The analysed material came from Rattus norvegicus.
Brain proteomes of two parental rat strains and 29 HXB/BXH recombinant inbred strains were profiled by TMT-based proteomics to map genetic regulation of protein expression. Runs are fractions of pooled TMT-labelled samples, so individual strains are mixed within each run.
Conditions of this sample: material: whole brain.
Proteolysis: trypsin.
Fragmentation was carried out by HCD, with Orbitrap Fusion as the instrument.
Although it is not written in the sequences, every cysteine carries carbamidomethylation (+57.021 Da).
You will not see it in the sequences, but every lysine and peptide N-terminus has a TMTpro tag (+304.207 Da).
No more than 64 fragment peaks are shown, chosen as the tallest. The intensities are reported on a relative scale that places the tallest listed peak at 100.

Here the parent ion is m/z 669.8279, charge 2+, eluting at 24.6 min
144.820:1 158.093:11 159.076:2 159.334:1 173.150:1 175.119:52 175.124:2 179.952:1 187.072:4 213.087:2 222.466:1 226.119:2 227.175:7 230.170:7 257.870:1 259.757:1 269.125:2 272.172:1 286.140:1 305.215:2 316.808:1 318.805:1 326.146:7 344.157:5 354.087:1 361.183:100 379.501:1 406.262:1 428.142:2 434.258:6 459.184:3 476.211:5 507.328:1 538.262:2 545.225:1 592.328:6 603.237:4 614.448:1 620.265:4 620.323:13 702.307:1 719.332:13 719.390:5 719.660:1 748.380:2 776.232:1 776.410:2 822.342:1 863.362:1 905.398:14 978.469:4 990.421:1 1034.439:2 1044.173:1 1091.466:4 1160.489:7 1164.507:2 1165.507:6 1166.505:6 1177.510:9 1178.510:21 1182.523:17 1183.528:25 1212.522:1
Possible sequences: {"EGEVGSDGER": "confident, 99%"}
Precursor error: +2.1 ppm
Explained intensity: 62%
Bonds covered: 7 of 9
Taxon: Rattus norvegicus
Measured neutral mass: 1337.641 Da
Residues the ladder does not order: G2-E3, G8-E9
Peak labels:
175.119,y1 +R
361.183,y3 +GE
476.211,y4 +D
620.265,y6 +GS
719.332,y7 +V
905.398,y9 +GE
434.258,b1 +E
620.323,b3 +GE
719.390,b4 +V
776.410,b5 +G
978.469,b7 +SD
158.093,y1-NH3
344.157,y3-NH3
459.184,y4-NH3
603.237,y6-NH3
702.307,y7-NH3
406.262,a1
592.328,a3
159.076,internal-GE-CO
187.072,internal-GE
286.140,internal-GEV
305.215,whole tag